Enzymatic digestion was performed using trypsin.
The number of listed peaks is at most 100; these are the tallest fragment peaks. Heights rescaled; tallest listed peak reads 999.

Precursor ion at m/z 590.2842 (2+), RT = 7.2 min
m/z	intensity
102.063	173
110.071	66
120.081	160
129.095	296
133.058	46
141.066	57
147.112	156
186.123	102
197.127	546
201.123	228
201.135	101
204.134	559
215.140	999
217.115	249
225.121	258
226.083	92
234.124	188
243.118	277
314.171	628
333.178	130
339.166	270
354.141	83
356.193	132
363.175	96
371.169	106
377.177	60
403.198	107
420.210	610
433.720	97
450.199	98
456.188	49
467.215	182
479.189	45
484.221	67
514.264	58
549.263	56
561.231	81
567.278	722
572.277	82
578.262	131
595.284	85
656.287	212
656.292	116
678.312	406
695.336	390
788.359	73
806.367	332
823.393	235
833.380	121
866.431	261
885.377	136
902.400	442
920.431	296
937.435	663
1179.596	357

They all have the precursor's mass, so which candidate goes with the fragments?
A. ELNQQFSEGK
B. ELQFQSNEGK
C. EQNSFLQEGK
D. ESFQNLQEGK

A

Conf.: 0.99
Annotation: 147.112 [y1] | 204.134 [y2] | 333.178 [y3] | 420.210 [y4] | 567.278 [y5] | 695.336 [y6] | 823.393 [y7] | 937.435 [y8] | 186.123 [y2-H2O] | 549.263 [y5-H2O] | 678.312 [y6-NH3] | 806.367 [y7-NH3] | 403.198 [y7-H2O++] | 225.121 [b2-H2O] | 339.166 [b3-H2O] | 595.284 [b5-H2O] | 215.140 [a2] | 356.193 [int. LNQ] | 371.169 [int. NQQ] | 120.081 [immonium F]